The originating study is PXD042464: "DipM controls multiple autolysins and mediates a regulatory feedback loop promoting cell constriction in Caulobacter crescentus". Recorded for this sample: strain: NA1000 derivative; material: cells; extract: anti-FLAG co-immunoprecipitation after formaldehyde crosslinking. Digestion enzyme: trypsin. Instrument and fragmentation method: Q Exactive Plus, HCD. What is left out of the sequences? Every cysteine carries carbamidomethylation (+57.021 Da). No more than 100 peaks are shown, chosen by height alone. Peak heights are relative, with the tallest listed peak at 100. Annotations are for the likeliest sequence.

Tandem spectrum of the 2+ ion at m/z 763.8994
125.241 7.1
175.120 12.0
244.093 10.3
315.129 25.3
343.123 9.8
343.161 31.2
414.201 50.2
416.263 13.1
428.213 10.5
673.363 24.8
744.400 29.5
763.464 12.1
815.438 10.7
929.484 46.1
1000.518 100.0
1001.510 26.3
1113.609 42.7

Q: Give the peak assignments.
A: 175.12 -> y1 +R | 416.26 -> y4 +AAV | 673.36 -> y7 +AAD | 744.40 -> y8 +A | 815.44 -> y9 +A | 929.48 -> y10 +N | 1000.52 -> y11 +A | 1113.61 -> y12 +I | 343.16 -> b3 +VDQ | 414.20 -> b4 +A | 244.09 -> int DQ | 315.13 -> int DQA | 428.21 -> int DQAI

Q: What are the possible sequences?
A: VDQAIANAAAADAAVR
ID confidence: very high, 99%
Close rivals: nothing close

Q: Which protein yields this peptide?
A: Multidrug resistance protein A, efflux pump (CCNA_03830, A0A0H3CCL9), residues 90 to 105.

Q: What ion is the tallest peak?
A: At m/z 1000.518 the ion is y11, which denotes the last 11 residues (ANAAAADAAVR), charge 1+.